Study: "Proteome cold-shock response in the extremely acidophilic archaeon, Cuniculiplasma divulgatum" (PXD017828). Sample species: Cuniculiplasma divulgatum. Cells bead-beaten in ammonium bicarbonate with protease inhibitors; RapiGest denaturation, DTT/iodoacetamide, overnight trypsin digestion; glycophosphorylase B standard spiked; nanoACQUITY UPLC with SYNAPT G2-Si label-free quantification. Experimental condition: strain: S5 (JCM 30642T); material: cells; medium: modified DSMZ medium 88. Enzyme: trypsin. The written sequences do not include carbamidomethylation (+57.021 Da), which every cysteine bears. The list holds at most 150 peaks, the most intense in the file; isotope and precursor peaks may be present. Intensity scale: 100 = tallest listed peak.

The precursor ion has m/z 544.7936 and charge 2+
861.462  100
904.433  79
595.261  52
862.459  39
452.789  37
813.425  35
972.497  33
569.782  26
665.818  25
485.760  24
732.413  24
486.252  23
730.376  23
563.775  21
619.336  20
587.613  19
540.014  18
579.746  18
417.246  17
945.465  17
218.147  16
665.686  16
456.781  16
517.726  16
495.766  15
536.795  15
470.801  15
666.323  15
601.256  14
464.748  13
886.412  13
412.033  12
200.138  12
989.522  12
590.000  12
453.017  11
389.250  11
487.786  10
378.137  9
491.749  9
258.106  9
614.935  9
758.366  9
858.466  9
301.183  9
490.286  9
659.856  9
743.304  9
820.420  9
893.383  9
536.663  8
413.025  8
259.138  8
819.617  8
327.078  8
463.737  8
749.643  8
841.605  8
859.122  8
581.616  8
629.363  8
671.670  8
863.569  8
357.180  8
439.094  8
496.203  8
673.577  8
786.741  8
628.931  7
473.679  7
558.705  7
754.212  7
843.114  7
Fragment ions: y4 = 490.286, y5 = 619.336, y6 = 732.413, y7 = 861.462, y8 = 989.522, b3 = 357.180, y8-17 = 972.497, y8-18^2 = 486.252, a2 = 200.138, y7+i = 862.459
Possible sequences:
1) VQEIEETLK: 0.99
Modified residues: none
Monoisotopic mass: 1087.5761 Da
Mass error: -3.2 ppm
Explained intensity: 24%
Backbone bonds with an ion: 5 of 8
Protein match: Small ribosomal subunit protein uS3 (rps3, A0A1N5VYF9)
Measured neutral mass: 1087.573 Da